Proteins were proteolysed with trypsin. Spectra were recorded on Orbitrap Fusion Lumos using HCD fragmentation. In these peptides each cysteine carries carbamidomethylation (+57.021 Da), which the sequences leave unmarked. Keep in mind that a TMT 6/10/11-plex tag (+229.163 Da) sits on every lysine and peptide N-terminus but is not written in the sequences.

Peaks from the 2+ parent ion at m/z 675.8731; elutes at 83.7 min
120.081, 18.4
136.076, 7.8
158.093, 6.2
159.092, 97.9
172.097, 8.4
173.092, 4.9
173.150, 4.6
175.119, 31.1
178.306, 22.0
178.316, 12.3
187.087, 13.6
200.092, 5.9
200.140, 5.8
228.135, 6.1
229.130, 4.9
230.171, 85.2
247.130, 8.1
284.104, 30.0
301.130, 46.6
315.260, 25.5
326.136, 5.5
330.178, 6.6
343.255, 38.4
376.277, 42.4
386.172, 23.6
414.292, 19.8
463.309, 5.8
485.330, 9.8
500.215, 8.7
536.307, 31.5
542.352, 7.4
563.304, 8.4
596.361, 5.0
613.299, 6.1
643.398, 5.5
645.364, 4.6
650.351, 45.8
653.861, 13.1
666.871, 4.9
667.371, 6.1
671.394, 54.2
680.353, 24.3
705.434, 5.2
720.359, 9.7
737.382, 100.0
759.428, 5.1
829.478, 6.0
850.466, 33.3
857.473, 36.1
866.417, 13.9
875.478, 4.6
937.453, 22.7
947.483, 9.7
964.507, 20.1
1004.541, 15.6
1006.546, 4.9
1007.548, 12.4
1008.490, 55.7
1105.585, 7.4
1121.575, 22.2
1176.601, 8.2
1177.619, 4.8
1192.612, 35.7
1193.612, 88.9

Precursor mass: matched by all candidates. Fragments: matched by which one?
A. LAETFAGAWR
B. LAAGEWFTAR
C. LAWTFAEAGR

LAAGEWFTAR, option B. Compare the matched b and y ions: 5 for A, 13 for B and 5 for C.

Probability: 99%
Peak labels:
immonium F	120.081
y1-NH3	158.093
immonium W	159.092
y1	175.119
y2-NH3	229.130
cleaved tag	230.171
a1	315.260
y3-NH3	330.178
b1	343.255
b2	414.292
b3	485.330
b4	542.352
a5	643.398
p-H2O 2+	666.871
p-H2O 2+ isotope	667.371
b5	671.394
y5	680.353
a6	829.478
b6	857.473
y7	866.417
y8	937.453
b7	1004.541
y9	1008.490
b8	1105.585